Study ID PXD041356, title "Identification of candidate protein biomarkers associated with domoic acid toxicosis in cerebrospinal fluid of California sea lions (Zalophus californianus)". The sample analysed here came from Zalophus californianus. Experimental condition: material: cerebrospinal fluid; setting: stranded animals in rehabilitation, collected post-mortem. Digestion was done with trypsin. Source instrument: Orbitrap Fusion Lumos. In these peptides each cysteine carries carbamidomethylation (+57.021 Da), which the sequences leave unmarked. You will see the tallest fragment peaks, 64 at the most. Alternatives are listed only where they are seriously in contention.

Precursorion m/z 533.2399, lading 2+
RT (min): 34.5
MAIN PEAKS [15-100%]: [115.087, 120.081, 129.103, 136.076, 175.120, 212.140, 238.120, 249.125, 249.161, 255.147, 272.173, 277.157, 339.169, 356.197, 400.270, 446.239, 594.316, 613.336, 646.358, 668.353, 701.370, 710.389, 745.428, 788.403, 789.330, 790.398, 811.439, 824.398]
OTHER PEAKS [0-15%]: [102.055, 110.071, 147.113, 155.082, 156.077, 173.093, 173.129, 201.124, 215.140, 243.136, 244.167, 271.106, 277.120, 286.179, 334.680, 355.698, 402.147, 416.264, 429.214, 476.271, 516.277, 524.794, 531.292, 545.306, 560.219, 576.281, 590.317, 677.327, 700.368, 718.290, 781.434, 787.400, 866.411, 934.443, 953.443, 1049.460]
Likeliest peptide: YLASASAMDH (85%)
Modified residues: none
Theoretical neutral mass: 1064.4597 Da
Share of listed intensity explained: 24%
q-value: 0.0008
Specificity: one end was not made by the enzyme
Order not shown by the fragments: Y1-L2, S4-A5, S6-A7
Peak labels: [(156.077, "y(1) +H"), (271.106, "y(2) +D"), (402.147, "y(3) +M"), (560.219, "y(5) +SA"), (718.290, "y(7) +SA"), (789.330, "y(8) +A"), (277.157, "b(2) +YL"), (249.161, "a(2)"), (110.071, "immonium H"), (136.076, "immonium Y")]